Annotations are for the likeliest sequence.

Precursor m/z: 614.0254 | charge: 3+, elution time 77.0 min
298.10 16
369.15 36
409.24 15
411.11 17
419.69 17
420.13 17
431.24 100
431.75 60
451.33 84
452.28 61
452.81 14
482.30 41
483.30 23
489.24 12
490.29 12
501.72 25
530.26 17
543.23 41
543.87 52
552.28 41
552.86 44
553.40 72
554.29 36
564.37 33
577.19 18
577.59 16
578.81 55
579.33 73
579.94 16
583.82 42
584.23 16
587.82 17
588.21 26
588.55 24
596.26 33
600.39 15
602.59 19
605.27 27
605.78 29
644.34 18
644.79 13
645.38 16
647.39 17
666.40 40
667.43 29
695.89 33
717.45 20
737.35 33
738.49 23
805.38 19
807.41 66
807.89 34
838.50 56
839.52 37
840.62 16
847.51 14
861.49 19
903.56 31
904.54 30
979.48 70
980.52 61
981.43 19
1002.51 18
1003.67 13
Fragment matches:
- y3 +HGR, 369.15
- y4 +L, 482.30
- y5 +A, 553.40
- y6 +I, 666.40
- y7 +A, 737.35
- y8 +T, 838.50
- y8^2, 419.69
- y13^3, 451.33
- b4, 717.45
- b6 +EG, 903.56
- b7 +V, 1002.51
- b7^2, 501.72
- b8^2 +T, 552.28
- b9^2 +A, 587.82
- b10^2 +I, 644.34
- b9-H2O^2, 578.81
- y8 iso1, 839.52
- b7 iso1, 1003.67
Possible peptides:
- [TMTpro]-IAVEEGVTAIALHGR	firm
Modified residues: a TMTpro tag on the N-terminus | Elemental formula: C75[13C]7H139N21[15N]2O24 | Mass error: +0.3 ppm | Cleavages seen: 9 of 14 | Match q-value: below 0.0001 | Species: Streptomyces formicae | Precursor neutral mass: 1839.054 Da | Residues the ladder does not order: I1-A2, V3-E4, E5-G6, H13-R15

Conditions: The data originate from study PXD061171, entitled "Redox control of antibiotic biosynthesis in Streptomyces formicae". The biological material was derived from Streptomyces formicae. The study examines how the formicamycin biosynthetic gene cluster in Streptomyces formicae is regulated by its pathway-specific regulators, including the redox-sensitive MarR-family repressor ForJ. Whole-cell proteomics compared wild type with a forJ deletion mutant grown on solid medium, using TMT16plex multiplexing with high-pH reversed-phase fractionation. Sample details: material: whole-cell biomass; medium: SFM agar; time: 5 days growth. Proteolysis was carried out with trypsin. Mass spectrometer Orbitrap Eclipse, fragmentation CID. Fragment m/z values are accurate only to about 0.5.